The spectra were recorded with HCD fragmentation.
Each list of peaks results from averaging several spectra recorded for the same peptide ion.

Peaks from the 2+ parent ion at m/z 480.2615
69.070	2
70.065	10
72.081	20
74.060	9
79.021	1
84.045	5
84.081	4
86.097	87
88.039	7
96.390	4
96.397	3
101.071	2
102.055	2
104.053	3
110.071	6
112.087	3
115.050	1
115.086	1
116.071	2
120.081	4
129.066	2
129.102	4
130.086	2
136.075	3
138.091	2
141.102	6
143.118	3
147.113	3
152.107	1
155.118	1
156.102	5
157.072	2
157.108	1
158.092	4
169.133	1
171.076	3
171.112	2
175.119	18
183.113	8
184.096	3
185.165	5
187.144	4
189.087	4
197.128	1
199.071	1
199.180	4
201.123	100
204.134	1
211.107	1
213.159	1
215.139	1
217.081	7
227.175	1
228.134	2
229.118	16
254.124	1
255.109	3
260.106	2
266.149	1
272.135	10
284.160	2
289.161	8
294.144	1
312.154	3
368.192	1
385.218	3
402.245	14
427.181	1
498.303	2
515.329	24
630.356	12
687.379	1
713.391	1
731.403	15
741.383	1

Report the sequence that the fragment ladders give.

The precursor has m/z 480.2615 and charge 2+, which gives a neutral mass of 958.508 Da.

In the y series, reading runs from the C-terminus and begins at water plus a proton (19.018):
y1 175.119: +156.101 = R
y2 289.161: +114.042 = N
y3 402.245: +113.084 = L/I
y4 515.329: +113.084 = L/I
y5 630.356: +115.027 = D
y6 731.403: +101.047 = T
Subtracting the last y ion from MH+: 228.11 = possibly D + L/I, or E + V, or M + P (order not shown)

Together the steps give [228.11 Da]TDLLNR, with each open stretch written as its mass. I and L are not distinguished.

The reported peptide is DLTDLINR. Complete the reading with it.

228.11: DL, 228.111 by calculation
Peptide mass: 958.508 Da (calculated).

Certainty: 99%
Identified fragments:
| m/z | ion |
|---|---|
| 201.123 | a2 |
| 86.097 | imm. L/I |
| 515.329 | y4 |
| 175.119 | y1 |
| 229.118 | b2 |
| 731.403 | y6 |
| 402.245 | y3 |
| 630.356 | y5 |
| 272.135 | y2-NH3 |
| 74.060 | imm. T |
| 289.161 | y2 |
| 217.081 | internal TD |
| 88.039 | a1 |
| 187.144 | internal LT-CO |
| 158.092 | y1-NH3 |
| 199.180 | internal LI-CO |
| 189.087 | internal TD-CO |
| 385.218 | y3-NH3 |
| 312.154 | b3-H2O |
| 112.087 | imm. R-NH3 |
| 498.303 | y4-NH3 |
| 228.134 | internal IN |
| 227.175 | internal LI |
| 215.139 | internal LT |
| 197.128 | internal LT-H2O |
| 199.071 | internal TD-H2O |
| 157.108 | y1-H2O |
| 427.181 | b4-H2O |
| 211.107 | b2-H2O |
| 713.391 | y6-H2O |